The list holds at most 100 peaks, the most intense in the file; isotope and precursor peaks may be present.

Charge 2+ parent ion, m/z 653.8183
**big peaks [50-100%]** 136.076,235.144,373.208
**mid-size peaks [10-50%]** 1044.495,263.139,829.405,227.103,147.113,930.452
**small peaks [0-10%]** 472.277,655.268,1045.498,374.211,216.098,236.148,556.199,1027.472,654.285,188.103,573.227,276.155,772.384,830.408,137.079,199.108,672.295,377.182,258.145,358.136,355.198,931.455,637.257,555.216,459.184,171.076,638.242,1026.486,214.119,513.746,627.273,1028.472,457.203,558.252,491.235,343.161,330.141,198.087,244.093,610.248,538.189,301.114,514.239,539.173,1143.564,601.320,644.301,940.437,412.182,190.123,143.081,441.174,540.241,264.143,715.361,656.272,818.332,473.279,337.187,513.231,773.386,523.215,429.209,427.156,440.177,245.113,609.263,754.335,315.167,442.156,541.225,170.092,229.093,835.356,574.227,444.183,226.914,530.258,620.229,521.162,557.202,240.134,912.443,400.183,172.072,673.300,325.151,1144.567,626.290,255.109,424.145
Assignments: 147.113 = y1 +K | 276.155 = y2 +E | 373.208 = y3 +P | 472.277 = y4 +V | 601.320 = y5 +E | 715.361 = y6 +N | 772.384 = y7 +G | 829.405 = y8 +G | 930.452 = y9 +T | 1044.495 = y10 +N | 1143.564 = y11 +V | 263.139 = b2 +YV | 377.182 = b3 +N | 835.356 = b8 | 258.145 = y2-H2O | 355.198 = y3-H2O | 912.443 = y9-H2O | 1026.486 = y10-H2O | 1027.472 = y10-NH3 | 513.746 = y10-H2O++ | 514.239 = y10-NH3++ | 818.332 = b8-NH3 | 235.144 = a2 | 172.072 = internal-GN | 188.103 = internal-NT-CO | 198.087 = internal-NT-H2O | 199.108 = internal-PE-CO | 214.119 = internal-VN | 216.098 = internal-NT | 227.103 = internal-PE | 229.093 = internal-GGN | 244.093 = internal-NE | 301.114 = internal-GNE | 315.167 = internal-VNT | 325.151 = internal-NEV-H2O | 330.141 = internal-NTGG | 343.161 = internal-NEV | 358.136 = internal-GGNE | 400.183 = internal-GNEV | 136.076 = imm(Y) | 137.079 = imm(Y) isotope | 236.148 = a2 isotope | 264.143 = b2 isotope | 374.211 = y3 isotope | 473.279 = y4 isotope | 773.386 = y7 isotope | 830.408 = y8 isotope | 931.455 = y9 isotope | 1028.472 = y10-NH3 isotope | 1045.498 = y10 isotope | 1144.567 = y11 isotope
Candidate peptides:
#1 YVNTGGNEVPEK, probability 0.99
Mass error: +1.5 ppm | Explained intensity: 82% | Backbone bonds with an ion: 11 of 11 | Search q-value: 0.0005 | Source protein: Sec1-like protein (O62547) | Residues: 263-274

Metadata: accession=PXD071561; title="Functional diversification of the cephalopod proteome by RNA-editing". Sample source (organism): Doryteuthis pealeii. Protein digestion was performed with trypsin. Data were collected with HCD fragmentation on Orbitrap Exploris 480.